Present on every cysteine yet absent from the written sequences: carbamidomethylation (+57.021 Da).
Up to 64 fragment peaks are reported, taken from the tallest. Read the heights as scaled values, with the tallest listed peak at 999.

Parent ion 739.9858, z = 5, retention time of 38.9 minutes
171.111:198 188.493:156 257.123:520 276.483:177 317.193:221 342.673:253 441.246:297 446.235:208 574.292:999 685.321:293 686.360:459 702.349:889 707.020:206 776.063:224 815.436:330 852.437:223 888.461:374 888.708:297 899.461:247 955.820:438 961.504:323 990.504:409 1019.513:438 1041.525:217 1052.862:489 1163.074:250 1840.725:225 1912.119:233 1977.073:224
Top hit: GAQLAVTSVEQKPYTRRPYAPFMTSTLQQEAAR [90%]
Mods: none
Chemical formula: C162H259N47O50S
Theoretical neutral mass: 3694.8890 Da
Mass error: +1.0 ppm
Intensity explained: 53%
Backbone bonds with an ion: 8 of 32
Protein: DNA topoisomerase 1 (topA, A0R5D9)
Residues the ladder does not order: G1-Q3, L4-A5, T7-T26, A31-R33
Peaks accounted for: 317.193 = y3 | 446.235 = y4 | 574.292 = y5 | 702.349 = y6 | 815.436 = y7 | 1052.862 = y27+++ | 257.123 = b3 | 441.246 = b5 | 1041.525 = b28+++ | 685.321 = y6-NH3 | 342.673 = y6-H2O++ | 899.461 = y8-NH3 | 171.111 = internal AV

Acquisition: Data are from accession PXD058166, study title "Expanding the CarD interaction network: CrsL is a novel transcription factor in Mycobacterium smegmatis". Sampled organism(s): Mycolicibacterium smegmatis. Recorded for this sample: material: cells; genotype: wild type (untagged); time: exponential phase (6 h); medium: Middlebrook 7H9 with 0.2% glycerol and 0.05% Tween 80; extract: anti-FLAG immunoprecipitation eluate. The peptides result from digestion with trypsin. Acquisition details: instrument Orbitrap Fusion Lumos, fragmentation HCD.